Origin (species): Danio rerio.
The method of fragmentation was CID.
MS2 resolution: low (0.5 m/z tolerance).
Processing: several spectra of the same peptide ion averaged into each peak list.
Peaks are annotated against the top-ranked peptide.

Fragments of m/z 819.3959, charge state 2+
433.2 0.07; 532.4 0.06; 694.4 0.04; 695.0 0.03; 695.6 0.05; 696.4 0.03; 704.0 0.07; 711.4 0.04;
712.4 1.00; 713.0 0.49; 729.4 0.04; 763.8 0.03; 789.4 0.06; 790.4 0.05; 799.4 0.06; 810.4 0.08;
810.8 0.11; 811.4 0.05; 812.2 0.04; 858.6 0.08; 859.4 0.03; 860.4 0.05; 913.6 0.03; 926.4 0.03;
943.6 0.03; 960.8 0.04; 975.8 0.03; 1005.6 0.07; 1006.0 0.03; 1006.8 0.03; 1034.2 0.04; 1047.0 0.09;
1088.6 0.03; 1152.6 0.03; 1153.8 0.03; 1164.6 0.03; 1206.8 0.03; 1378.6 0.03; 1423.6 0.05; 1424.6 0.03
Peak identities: y4 at 433.2 | y5 +V at 532.4 | y6 +Y at 695.6 | y7 +Y at 858.6 | y8 +F at 1005.6 | y9 +F at 1152.6 | y12^2 +PSS at 712.4 | b8 at 943.6 | b9-18 at 1088.6 | prec-18^2 at 810.8 | y7+i at 859.4
Top candidate: LTPSSFFYYVGDNK
Reliability: very strong
Also possible: none
PTMs: none
Elemental formula: C78H108N16O23
Monoisotopic mass: 1636.7773 Da
Cleavages seen: 7 of 13
Residues whose order the peaks leave open: L1-T2, P3-S5, G11-K14